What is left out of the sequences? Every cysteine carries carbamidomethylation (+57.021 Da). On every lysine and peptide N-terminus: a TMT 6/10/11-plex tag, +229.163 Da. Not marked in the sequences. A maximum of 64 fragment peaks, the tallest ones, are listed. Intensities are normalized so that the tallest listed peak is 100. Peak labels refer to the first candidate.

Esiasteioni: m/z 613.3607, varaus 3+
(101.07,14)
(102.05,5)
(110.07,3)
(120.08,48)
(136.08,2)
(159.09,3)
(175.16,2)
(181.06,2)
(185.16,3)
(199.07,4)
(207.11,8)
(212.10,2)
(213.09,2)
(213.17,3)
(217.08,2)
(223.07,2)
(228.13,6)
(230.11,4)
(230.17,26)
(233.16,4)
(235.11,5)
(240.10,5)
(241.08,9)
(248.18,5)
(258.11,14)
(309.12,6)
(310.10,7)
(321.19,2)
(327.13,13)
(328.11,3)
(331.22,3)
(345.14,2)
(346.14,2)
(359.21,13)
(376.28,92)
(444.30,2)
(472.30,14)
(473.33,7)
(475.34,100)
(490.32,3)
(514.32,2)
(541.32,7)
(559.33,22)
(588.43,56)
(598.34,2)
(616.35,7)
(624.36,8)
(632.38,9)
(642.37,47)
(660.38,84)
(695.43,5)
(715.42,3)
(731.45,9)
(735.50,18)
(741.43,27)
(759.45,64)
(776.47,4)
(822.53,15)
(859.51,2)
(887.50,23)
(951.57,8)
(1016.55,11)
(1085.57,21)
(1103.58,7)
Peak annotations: 376.28 -> y1+; 475.34 -> y2+; 588.43 -> y3+; 735.50 -> y4+; 822.53 -> y5+; 951.57 -> y6+; 359.21 -> b1+; 472.30 -> b2+; 559.33 -> b3+; 660.38 -> b4+; 759.45 -> b5+; 887.50 -> b6+; 1016.55 -> b7+; 1103.58 -> b8+; 541.32 -> b3-H2O+; 642.37 -> b4-H2O+; 741.43 -> b5-H2O+; 1085.57 -> b8-H2O+; 331.22 -> a1+; 444.30 -> a2+; 632.38 -> a4+; 731.45 -> a5+; 859.51 -> a6+; 199.07 -> ES-H2O internal; 207.11 -> SF-CO internal; 217.08 -> ES internal; 228.13 -> VQ internal; 230.11 -> QE-CO internal; 235.11 -> SF internal; 240.10 -> QE-H2O internal; 258.11 -> QE internal; 327.13 -> QES-H2O internal; 345.14 -> QES internal; 101.07 -> imm Q; 102.05 -> imm E; 120.08 -> imm F; 230.17 -> tag ion
Candidates, best first:
  ELSTVQESFLVK - 0.99
Chemical formula: C78[13C]8H142N16[15N]2O25; Precursor error: +0.0 ppm; Bonds covered: 11 of 11; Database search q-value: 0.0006; Organism: Homo sapiens; Neutral mass: 1837.060 Da

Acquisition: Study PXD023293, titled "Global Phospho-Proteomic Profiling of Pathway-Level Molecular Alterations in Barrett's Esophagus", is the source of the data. The sample analysed here came from Homo sapiens. Sample conditions: material: esophageal biopsy; multiplexed: Barrett's esophagus, paired adjacent normal and non-Barrett's control biopsies. enzyme=trypsin. The measurements were made on Q Exactive HF-X. The software merged each recognised isotope cluster into one peak at charge 1.